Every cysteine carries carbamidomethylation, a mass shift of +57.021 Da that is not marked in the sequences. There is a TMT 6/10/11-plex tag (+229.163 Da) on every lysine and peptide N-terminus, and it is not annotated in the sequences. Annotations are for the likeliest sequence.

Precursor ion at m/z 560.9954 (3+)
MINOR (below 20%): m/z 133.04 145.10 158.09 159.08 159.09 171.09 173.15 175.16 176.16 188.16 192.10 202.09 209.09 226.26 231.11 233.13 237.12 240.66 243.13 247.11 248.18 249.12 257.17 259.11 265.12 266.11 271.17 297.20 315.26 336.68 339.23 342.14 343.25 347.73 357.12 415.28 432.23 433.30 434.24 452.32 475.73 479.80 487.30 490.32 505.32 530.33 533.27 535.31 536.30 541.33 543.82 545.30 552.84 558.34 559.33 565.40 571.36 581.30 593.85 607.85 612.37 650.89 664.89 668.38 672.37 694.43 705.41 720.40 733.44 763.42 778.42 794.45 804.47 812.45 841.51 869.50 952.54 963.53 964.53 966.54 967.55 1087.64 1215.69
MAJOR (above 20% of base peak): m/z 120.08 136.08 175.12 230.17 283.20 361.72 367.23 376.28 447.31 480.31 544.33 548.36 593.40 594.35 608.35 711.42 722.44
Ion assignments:
376.28: y(1) +K
447.31: y(2) +A
548.36: y(3) +T
711.42: y(4) +Y
367.23: b(1) +H
480.31: b(2) +L
240.66: b(2)(2+)
593.40: b(3) +I
297.20: b(3)(2+)
722.44: b(4) +E
361.72: b(4)(2+)
869.50: b(5) +F
794.45: y(5)-H2O
952.54: b(6)-H2O
339.23: a(1)
452.32: a(2)
565.40: a(3)
841.51: a(5)
231.11: internal-FT-H2O
237.12: internal-TY-CO
243.13: internal-IE
247.11: internal-TY-H2O
249.12: internal-FT
265.12: internal-TY
120.08: F immonium
136.08: Y immonium
230.17: cleaved tag
Putative peptide: HLIEFTYTAK, near certain
Modifications: only the fixed ones
Calculated mass: 1679.9652 Da
Precursor error: -0.5 ppm
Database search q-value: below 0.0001
Source protein: Zinc finger protein 131 (ZNF131, P52739)
Order taken from the database: none

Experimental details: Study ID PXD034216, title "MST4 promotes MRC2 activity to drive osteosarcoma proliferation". The material is from Homo sapiens. Conditions of this sample: strain: SaOS-2; material: osteosarcoma cells; tmt mix: MST4 overexpression and empty vector control, three replicates each. Enzyme used for proteolysis: trypsin. Precursors were fragmented using HCD; instrument: Orbitrap Fusion.